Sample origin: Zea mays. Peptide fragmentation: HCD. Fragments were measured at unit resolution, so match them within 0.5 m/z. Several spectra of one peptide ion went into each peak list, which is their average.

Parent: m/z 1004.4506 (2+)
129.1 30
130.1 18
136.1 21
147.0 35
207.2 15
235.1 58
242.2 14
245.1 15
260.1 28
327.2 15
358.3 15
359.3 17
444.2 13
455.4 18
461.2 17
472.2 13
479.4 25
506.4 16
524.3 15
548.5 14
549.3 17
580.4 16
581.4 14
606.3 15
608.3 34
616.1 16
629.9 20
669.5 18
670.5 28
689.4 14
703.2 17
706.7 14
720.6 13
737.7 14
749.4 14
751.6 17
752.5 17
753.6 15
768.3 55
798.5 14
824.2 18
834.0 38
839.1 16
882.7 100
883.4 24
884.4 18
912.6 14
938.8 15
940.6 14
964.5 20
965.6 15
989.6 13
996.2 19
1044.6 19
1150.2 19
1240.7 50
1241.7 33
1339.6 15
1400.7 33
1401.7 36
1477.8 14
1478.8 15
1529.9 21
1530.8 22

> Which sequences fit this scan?
DEPHEC[Carbamidomethyl]PVC[Carbamidomethyl]SQYFVLK (confidence 0.99)

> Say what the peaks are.
882.7 (y14++) | 768.3 (b6) | 1240.7 (y10) | 834.0 (y13++) | 1401.7 (y11 isotope) | 147.0 (y1) | 608.3 (b5) | 1400.7 (y11) | 1241.7 (y10 isotope) | 129.1 (y1-H2O) | 670.5 (b11++) | 260.1 (y2) | 1530.8 (y12 isotope) | 1529.9 (y12) | 136.1 (immonium Y) | 964.5 (b8) | 1044.6 (y8) | 669.5 (y5) | 359.3 (y3) | 461.2 (b4-H2O) | 580.4 (a5) | 506.4 (y4) | 965.6 (b8 isotope) | 245.1 (b2) | 1339.6 (b11) | 606.3 (b10++) | 242.2 (y2-H2O)